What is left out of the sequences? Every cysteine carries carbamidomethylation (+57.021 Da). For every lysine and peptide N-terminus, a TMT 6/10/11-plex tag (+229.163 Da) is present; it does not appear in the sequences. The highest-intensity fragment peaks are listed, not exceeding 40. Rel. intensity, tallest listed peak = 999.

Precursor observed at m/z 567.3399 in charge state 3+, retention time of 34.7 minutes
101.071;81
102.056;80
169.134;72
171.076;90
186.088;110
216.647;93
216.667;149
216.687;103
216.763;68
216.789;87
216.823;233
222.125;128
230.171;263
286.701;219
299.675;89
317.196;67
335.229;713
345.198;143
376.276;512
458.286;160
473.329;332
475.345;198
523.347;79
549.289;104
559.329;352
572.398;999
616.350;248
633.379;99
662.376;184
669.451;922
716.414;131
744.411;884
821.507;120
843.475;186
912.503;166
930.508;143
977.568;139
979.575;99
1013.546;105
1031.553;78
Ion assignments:
mz,ion
101.07,imm(Q)
186.09,internal GQ
230.17,intact tag
286.70,y3++
335.23,y4++
345.20,b1
376.28,y1
458.29,b2
475.35,y2
559.33,b3
572.40,y3
616.35,b4
669.45,y4
716.41,a5
744.41,b5
843.48,b6
912.50,b7-H2O
930.51,b7
1013.55,b8-H2O
1031.55,b8
Rank 1: DLTGQVSTPPVK
Posterior probability: 99%
Chemical formula: C70[13C]8H132N16[15N]2O23; Monoisotopic mass: 1698.9922 Da; Explained intensity: 73%; Bonds covered: 11 of 11; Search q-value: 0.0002; Taxon: Rattus norvegicus; Neutral mass: 1698.998 Da; Order not shown by the fragments: none

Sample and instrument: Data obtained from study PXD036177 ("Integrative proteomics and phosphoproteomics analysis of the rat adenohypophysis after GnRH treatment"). Organism(s): Rattus norvegicus. Proteins were cut into peptides with trypsin. Peptides were fragmented with HCD and the spectra were recorded on Q Exactive HF.